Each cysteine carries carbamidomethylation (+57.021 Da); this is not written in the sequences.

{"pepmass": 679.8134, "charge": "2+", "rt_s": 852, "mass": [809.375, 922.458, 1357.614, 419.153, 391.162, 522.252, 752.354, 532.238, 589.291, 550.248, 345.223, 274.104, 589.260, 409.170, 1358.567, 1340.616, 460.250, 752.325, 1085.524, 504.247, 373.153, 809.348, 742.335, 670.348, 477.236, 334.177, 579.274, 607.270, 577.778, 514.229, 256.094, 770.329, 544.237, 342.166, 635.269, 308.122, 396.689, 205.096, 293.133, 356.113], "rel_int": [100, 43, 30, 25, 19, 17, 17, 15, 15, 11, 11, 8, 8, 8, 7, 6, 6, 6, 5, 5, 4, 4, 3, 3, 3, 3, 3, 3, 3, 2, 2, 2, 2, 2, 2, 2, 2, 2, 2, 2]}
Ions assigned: 345.223 is y3 | 460.250 is y4 | 589.291 is y5 | 752.354 is y6 | 809.375 is y7 | 922.458 is y8 | 1085.524 is y9 | 274.104 is b3 | 550.248 is b5 | 607.270 is b6 | 770.329 is b7 | 577.778 is y10-H2O++ | 256.094 is b3-H2O | 419.153 is b4-H2O | 532.238 is b5-H2O | 589.260 is b6-H2O | 752.325 is b7-H2O | 522.252 is a5 | 579.274 is a6 | 742.335 is a7 | 308.122 is int GSY | 334.177 is int YLG
Best hit: EGSYLGYEDGIR (prob. 0.99)
Modifications: none | Error: -2.0 ppm | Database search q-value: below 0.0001 | Protein: Oxysterol-binding protein homolog 2 (OSH2, Q12451) | Protein positions: 872-883

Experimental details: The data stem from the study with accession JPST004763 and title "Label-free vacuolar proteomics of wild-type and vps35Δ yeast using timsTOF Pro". The specimen is from Saccharomyces cerevisiae. Experimental condition: strain: BY4741; material: isolated vacuoles; genotype: vps35 deletion; time: stationary phase. Digestion of the proteins employed trypsin. Data acquired on timsTOF Pro.